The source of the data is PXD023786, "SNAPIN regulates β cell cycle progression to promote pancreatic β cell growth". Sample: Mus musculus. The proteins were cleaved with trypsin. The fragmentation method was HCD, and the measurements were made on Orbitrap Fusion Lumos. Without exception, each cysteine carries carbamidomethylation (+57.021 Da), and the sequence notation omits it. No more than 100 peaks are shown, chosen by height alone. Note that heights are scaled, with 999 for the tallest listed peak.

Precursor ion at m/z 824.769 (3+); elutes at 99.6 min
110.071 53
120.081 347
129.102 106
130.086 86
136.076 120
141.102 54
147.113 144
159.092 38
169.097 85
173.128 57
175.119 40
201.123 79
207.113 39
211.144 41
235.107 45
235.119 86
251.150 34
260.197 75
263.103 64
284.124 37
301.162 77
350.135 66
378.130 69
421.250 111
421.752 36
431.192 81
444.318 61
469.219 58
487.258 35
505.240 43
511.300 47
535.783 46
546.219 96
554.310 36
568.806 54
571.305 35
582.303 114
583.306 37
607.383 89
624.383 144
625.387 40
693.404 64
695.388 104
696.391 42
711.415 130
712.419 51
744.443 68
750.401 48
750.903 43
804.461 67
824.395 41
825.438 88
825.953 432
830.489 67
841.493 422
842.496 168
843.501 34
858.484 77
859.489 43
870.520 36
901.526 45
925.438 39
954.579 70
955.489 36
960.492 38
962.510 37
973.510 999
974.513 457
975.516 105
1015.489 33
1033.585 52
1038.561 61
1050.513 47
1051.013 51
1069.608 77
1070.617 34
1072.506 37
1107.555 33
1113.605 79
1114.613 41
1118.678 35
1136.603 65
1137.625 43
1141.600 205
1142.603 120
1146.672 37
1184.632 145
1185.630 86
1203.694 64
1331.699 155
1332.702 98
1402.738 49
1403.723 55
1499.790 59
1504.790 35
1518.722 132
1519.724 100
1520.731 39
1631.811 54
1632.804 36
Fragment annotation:
  973.510 b9
  974.513 b9+i
  841.493 y7
  120.081 immonium F
  1141.600 b11
  842.496 y7+i
  1331.699 y11
  1184.632 y10
  147.113 y1
  624.383 b6
  1518.722 b14
  711.415 b7
  1142.603 b11+i
  136.076 immonium Y
  582.303 PHYAL internal
  421.250 y7^2
  129.102 y1-H2O
  975.516 b9+2i
  695.388 PHYALL internal
  1519.724 b14+i
  1332.702 y11+i
  546.219 PAFDD internal
  607.383 y5
  130.086 y1-NH3
  1185.630 y10+i
  235.119 PH internal
  169.097 PA internal
  431.192 FDPA internal
  201.123 LS internal
  1113.605 a11
  1069.608 y9
  301.162 b3
  858.484 b8
  260.197 y2
  954.579 y8
  378.130 FDD internal
  744.443 y6
  830.489 a8
  350.135 SFD internal
  693.404 b7-H2O
  263.103 FD internal
  444.318 y4
  1499.790 y13
  469.219 PHYA internal
  173.128 LS-CO internal
  141.102 PA-CO internal
  1631.811 b15
  110.071 immonium H
  712.419 b7+i
  1051.013 b19^2+i
  1402.738 y12
  750.401 y13^2
  511.300 b5
  1050.513 b19^2
  535.783 b10^2
  235.107 SF internal
  750.903 y13^2+i
  859.489 b8+i
  696.391 PHYALL internal+i
  211.144 PL internal
  1114.613 a11+i
  625.387 b6+i
  207.113 SF-CO internal
  1520.731 b14+2i
  583.306 PHYAL internal+i
  284.124 DPA internal
  1632.804 b15+i
  421.752 y7^2+i
  487.258 b9^2
  571.305 b11^2
  1070.617 y9+i
  843.501 y7+2i
Best match: GSRPLLSFDPAFDDLPHYALLK
Conf.: high
Could also be: none in contention
Modifications: none | Calculated mass: 2471.2849 Da | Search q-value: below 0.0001 | From protein: Ribosome biogenesis protein BRX1 homolog (Brix1, Q9DCA5) | Location: 161-182 | Species: Mus musculus | Precursor neutral mass: 2471.285 Da